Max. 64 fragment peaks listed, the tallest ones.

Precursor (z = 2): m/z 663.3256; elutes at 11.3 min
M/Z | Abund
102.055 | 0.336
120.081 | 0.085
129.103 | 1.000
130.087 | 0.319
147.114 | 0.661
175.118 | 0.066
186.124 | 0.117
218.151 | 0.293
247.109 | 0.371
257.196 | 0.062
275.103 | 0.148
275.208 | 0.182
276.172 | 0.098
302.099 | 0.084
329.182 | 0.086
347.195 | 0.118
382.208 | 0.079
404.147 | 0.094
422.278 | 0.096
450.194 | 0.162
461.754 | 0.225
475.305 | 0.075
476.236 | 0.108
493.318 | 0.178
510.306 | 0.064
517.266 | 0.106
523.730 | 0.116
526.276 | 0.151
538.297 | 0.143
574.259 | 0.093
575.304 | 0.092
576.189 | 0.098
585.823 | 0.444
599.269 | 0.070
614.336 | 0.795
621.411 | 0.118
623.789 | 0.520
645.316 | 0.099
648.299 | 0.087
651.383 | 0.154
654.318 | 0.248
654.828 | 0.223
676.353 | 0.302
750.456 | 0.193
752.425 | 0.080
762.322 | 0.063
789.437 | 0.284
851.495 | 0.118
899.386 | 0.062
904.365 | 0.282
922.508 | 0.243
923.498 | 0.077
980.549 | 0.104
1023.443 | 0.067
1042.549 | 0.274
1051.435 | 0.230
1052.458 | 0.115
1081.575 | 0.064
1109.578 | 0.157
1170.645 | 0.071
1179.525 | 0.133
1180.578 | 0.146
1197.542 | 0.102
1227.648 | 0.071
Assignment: (pyro)-QYEGDEKAFKK, probability 99%
Modifications: cyclisation to pyroglutamate on the N-terminus; Molecular formula: C60H88N14O20; Monoisotopic mass: 1324.6299 Da; Error: +5.1 ppm; Cleavages seen: 8 of 10; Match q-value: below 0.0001; Precursor neutral mass: 1324.637 Da
Peaks accounted for:
147.114  y1
275.208  y2
422.278  y3
493.318  y4
621.411  y5
750.456  y6
922.508  y8
461.754  y8 2+
526.276  y9 2+
275.103  b2
404.147  b3
576.189  b5
904.365  b8
1051.435  b9
1179.525  b10
129.103  y1-H2O
130.087  y1-NH3
257.196  y2-H2O
475.305  y4-H2O
517.266  y9-H2O 2+
247.109  a2
1023.443  a9
654.318  precursor-H2O 2+
302.099  EGD internal
329.182  EKA internal
102.055  imm(E)
120.081  imm(F)

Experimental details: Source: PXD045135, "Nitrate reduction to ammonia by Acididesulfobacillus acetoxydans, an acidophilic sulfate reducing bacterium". Source species: Acididesulfobacillus acetoxydans. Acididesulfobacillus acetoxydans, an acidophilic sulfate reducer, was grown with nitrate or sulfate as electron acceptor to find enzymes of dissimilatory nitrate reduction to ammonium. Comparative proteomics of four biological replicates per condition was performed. The sample: strain: DSM 29876; material: cells; medium: anoxic basal medium with glycerol and yeast extract; time: mid-exponential phase; treatment: nitrate as electron acceptor (20 mM nitrate). Protein cleavage by trypsin. The measurements used Orbitrap Exploris 480 as the mass spectrometer and HCD for fragmentation.